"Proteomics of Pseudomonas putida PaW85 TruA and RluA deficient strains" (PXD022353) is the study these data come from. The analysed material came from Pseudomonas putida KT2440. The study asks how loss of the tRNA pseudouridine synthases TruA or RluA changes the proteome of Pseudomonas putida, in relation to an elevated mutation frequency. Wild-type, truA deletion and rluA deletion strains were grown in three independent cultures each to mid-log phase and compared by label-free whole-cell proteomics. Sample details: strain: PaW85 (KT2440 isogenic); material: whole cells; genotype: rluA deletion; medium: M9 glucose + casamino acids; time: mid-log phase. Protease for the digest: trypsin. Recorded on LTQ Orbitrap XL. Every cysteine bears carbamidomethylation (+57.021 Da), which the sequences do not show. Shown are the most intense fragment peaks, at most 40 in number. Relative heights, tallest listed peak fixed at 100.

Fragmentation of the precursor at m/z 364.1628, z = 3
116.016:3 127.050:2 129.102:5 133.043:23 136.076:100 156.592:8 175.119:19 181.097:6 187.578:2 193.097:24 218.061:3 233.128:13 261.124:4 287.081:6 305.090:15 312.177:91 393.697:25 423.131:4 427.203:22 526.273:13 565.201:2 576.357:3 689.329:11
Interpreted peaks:
133.043,a(1)
136.076,imm Y
156.592,y(2) 2+
175.119,y(1)
218.061,b(2)
233.128,internal PY-CO
261.124,internal PY
287.081,b(3)-H2O
305.090,b(3)
312.177,y(2)
393.697,y(6) 2+
427.203,y(3)
526.273,y(4)
565.201,b(5)
689.329,y(5)
Peptide matches:
#1 CGSPYVDHR | high
Modified residues: only the fixed ones
Formula: C45H67N15O15S
Calculated monoisotopic mass: 1089.4662 Da
Explained intensity: 88%
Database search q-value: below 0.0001
Protein match: Small ribosomal subunit protein uS2 (rpsB, Q88MI0)
Taxon: Pseudomonas putida
Precursor neutral mass: 1089.467 Da